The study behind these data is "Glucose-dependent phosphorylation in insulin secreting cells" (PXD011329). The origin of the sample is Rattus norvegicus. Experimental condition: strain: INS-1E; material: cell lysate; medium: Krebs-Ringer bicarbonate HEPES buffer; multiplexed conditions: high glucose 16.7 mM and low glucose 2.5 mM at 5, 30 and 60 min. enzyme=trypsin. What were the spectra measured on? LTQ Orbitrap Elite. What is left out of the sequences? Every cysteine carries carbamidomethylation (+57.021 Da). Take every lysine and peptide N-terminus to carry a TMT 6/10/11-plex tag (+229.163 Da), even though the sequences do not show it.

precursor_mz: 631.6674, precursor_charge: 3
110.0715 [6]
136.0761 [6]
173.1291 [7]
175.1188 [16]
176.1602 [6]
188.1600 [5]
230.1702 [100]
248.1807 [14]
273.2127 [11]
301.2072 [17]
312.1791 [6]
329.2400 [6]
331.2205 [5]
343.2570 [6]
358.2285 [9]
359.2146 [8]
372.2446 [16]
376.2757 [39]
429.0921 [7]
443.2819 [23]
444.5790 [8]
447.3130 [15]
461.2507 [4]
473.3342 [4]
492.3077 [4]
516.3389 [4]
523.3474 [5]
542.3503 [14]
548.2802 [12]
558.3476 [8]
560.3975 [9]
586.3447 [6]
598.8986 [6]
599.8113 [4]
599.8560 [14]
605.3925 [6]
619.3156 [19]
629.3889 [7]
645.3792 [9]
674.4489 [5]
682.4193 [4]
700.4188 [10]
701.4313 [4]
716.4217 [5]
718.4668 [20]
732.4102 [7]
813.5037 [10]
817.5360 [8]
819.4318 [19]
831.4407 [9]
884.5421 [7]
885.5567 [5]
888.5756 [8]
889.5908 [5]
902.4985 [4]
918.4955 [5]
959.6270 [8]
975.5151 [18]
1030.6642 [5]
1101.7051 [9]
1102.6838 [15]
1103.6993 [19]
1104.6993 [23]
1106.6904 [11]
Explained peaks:
| m/z | ion |
|---|---|
| 175.1188 | y1 |
| 230.1702 | intact tag |
| 461.2507 | y4 |
| 548.2802 | y5 |
| 558.3476 | b3 |
| 619.3156 | y6 |
| 645.3792 | b4 |
| 716.4217 | b5 |
| 732.4102 | y7 |
| 819.4318 | y8 |
| 831.4407 | b6 |
| 918.4955 | y9 |
| 975.5151 | y10 |
Call: SQISADSGVSLASASQR (0.99)
Modifications: only the fixed ones; Elemental formula: C74[13C]4H134N23[15N]O30; Error: +0.1 ppm; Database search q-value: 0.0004; Protein: MAP kinase-activating death domain protein (Madd, O08873); Residues whose order the peaks leave open: S1-I3, A14-Q16